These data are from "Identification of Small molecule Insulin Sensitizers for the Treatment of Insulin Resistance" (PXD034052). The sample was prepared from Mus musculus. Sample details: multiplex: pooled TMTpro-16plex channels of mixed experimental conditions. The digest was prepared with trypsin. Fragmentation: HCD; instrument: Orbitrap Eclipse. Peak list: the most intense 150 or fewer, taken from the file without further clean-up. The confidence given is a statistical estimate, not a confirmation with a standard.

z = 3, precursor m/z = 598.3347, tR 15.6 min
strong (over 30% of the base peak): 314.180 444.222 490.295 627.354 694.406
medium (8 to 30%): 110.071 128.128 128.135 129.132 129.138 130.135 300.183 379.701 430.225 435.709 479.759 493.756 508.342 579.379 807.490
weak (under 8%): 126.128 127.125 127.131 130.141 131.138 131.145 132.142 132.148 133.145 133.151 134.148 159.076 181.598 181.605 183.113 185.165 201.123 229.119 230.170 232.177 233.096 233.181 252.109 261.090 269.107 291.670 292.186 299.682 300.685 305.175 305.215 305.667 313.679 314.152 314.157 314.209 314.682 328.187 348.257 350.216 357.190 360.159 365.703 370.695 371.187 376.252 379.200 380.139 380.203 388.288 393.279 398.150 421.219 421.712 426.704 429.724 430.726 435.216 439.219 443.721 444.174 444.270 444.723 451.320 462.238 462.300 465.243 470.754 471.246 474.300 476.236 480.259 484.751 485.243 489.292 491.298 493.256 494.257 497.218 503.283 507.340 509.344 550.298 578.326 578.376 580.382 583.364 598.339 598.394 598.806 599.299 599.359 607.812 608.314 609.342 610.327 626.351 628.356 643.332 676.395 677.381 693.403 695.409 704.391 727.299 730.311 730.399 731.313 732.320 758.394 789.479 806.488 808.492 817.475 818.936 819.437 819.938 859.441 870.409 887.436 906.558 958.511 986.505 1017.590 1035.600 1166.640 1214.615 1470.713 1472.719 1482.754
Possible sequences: {"[TMTpro]-ANHMEVLDAGK[TMTpro]": 0.99}
Molecular formula: C65[13C]14H131N17[15N]4O23S
Precursor error: +1.3 ppm
Matched intensity: 85%
Backbone bonds with an ion: 10 of 10
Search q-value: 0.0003
Neutral mass: 1791.982 Da
Residues the ladder does not order: none
Fragment annotation: 110.071 Imm-H | 126.128 tag reporter | 127.125 tag reporter | 127.131 tag reporter | 128.128 tag reporter | 128.135 tag reporter | 129.132 tag reporter | 129.138 tag reporter | 130.135 tag reporter | 130.141 tag reporter | 131.138 tag reporter | 131.145 tag reporter | 132.142 tag reporter | 132.148 tag reporter | 133.145 tag reporter | 133.151 tag reporter | 134.148 tag reporter | 201.123 internal-EV-28 | 229.119 internal-EV | 233.096 internal-ME-28 | 252.109 internal-NH | 261.090 internal-ME | 269.107 internal-HM | 305.175 b3-18(2+) | 305.215 whole tag | 305.667 b3-17(2+) | 314.180 b3(2+) | 314.682 b3(2+) isotope | 328.187 internal-VLD | 348.257 a1 | 360.159 internal-MEV | 370.695 b4-18(2+) | 371.187 b4-17(2+) | 376.252 b1 | 379.701 b4(2+) | 380.139 internal-HME-18 | 380.203 b4(2+) isotope | 398.150 internal-HME | 435.216 b5-18(2+) | 435.709 b5-17(2+) | 444.222 b5(2+) | 444.723 b5(2+) isotope | 451.320 y1 | 462.300 a2 | 484.751 b6-18(2+) | 485.243 b6-17(2+) | 490.295 b2 | 491.298 b2 isotope | 493.756 b6(2+) | 494.257 b6(2+) isotope | 497.218 internal-HMEV | 508.342 y2 | 509.344 y2 isotope | 550.298 b7(2+) | 579.379 y3 | 580.382 y3 isotope | 607.812 b8(2+) | 608.314 b8(2+) isotope | 609.342 b3-18 | 610.327 b3-17 | 627.354 b3 | 628.356 b3 isotope | 643.332 b9(2+) | 676.395 y4-18 | 677.381 y4-17 | 694.406 y4 | 695.409 y4 isotope | 730.399 a4 | 758.394 b4 | 789.479 y5-18 | 807.490 y5 | 808.492 y5 isotope | 859.441 a5 | 870.409 b5-17 | 887.436 b5 | 906.558 y6 | 958.511 a6 | 986.505 b6 | 1017.590 y7-18 | 1035.600 y7 | 1166.640 y8 | 1214.615 b8